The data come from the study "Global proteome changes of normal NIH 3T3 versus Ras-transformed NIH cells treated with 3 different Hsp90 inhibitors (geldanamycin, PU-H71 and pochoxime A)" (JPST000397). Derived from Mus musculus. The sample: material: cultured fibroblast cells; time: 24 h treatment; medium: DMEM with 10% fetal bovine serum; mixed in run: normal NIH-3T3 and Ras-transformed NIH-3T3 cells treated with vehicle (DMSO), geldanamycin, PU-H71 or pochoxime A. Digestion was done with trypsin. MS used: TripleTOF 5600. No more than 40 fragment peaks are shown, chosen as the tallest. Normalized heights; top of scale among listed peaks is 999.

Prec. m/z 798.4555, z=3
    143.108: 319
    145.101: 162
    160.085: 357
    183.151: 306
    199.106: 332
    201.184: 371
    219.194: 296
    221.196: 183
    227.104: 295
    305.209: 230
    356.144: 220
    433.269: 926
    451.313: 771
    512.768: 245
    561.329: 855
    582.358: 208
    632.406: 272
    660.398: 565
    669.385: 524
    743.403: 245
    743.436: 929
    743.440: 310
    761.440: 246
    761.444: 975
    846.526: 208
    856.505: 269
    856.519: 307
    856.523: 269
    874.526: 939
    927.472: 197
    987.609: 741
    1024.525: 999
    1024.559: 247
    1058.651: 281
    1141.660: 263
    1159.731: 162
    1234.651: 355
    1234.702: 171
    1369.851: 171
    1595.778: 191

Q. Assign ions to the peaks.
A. TP internal = 199.11, PE internal = 227.10, whole tag = 305.21, PEE internal = 356.14, b1 = 433.27, y1 = 451.31, y6^2 = 512.77, b2 = 561.33, y2 = 582.36, a3 = 632.41, b3 = 660.40, y3 = 669.39, b4-18 = 743.44, b4 = 761.44, a5 = 846.53, b5-18 = 856.52, b5 = 874.53, y5 = 927.47, b6 = 987.61, y6 = 1024.53, b7 = 1058.65, y8 = 1234.65, b10 = 1369.85

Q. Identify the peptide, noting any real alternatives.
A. (+304.21)-QQVTILATPLPEESMK(+304.21) (very high, 99%)

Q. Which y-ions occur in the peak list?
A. y1, y2, y3, y5, y6 and y8.

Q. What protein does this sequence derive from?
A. Syntaxin-4 (Stx4, P70452), residues 65 to 80.

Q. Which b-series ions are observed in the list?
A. b1, b2, b3, b4, b5, b6, b7 and b10.